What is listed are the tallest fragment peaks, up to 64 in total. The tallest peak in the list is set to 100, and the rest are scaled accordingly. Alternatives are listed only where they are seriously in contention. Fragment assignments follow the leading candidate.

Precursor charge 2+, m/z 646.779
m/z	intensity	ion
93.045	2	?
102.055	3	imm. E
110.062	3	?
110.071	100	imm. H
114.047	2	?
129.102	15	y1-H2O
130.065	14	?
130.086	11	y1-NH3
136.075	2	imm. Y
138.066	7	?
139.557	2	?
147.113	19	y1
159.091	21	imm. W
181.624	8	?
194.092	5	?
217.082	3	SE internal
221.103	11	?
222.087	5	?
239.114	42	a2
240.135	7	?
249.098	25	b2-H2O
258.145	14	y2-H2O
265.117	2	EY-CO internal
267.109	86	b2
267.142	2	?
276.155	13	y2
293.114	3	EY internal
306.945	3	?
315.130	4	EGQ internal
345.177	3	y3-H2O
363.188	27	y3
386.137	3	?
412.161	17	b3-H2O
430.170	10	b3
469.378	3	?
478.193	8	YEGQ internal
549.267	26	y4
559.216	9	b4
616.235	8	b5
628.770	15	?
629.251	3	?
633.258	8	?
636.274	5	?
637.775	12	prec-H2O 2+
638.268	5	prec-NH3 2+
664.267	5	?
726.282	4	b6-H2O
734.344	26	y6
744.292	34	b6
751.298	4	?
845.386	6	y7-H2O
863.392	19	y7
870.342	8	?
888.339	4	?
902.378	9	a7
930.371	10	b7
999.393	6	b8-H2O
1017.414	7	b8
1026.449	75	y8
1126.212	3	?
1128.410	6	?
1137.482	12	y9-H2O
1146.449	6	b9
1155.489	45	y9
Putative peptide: HEYEGQWSEK
How sure: 0.99
Elemental formula: C57H77N15O20
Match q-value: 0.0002
Protein: Transmembrane 9 superfamily member 9 (TMN9, Q9C5N2)
Order taken from the database: none

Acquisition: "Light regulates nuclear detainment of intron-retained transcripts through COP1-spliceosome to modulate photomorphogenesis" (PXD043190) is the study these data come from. Biological source: Arabidopsis thaliana. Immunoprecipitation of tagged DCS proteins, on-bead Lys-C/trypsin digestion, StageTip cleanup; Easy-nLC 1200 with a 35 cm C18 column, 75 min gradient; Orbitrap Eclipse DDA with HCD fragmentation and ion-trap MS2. The sample: genotype: DCS3 overexpression (HA tag); treatment: immunoprecipitation bait DCS3 (HA tag). Proteins were subjected to digestion with trypsin. Spectra were acquired by HCD fragmentation.